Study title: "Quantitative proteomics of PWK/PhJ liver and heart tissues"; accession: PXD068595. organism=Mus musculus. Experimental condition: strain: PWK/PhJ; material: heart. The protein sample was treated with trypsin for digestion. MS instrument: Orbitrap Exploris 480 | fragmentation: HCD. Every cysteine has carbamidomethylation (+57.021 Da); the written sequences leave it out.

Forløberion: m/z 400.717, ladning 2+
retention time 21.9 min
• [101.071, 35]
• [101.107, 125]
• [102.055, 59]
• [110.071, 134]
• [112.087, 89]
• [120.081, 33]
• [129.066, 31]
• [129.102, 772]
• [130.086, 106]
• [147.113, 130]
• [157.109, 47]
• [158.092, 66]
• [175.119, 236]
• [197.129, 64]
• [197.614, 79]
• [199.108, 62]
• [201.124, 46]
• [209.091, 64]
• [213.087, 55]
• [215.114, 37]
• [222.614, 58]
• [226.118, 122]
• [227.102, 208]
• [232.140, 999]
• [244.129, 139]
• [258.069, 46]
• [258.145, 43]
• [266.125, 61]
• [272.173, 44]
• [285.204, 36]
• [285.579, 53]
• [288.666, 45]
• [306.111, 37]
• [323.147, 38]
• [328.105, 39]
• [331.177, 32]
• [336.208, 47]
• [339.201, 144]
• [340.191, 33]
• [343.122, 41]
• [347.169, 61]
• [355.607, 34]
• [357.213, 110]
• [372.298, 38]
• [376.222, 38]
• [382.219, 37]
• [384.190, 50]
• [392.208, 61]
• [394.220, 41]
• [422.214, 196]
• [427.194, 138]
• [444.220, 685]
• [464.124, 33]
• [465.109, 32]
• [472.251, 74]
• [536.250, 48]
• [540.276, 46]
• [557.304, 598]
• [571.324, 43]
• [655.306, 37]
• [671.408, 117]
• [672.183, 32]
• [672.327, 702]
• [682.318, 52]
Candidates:
1. KDLPDGR	99%
Modified residues: none
Monoisotopic mass: 799.4188 Da
Matched intensity: 61%
Bonds covered: 6 of 6
Order not fixed by the main ion series: none
Interpreted peaks:
m/z 101.107: a1
m/z 112.087: R-NH3 immonium
m/z 157.109: y1-H2O
m/z 158.092: y1-NH3
m/z 175.119: y1
m/z 213.087: int. PD
m/z 215.114: y2-NH3
m/z 222.614: y4++
m/z 226.118: b2-H2O
m/z 227.102: b2-NH3
m/z 232.140: y2
m/z 244.129: b2
m/z 339.201: b3-H2O
m/z 340.191: b3-NH3
m/z 347.169: y3
m/z 357.213: b3
m/z 392.208: precursor-NH3++
m/z 427.194: y4-NH3
m/z 444.220: y4
m/z 540.276: y5-NH3
m/z 557.304: y5
m/z 655.306: y6-NH3
m/z 672.327: y6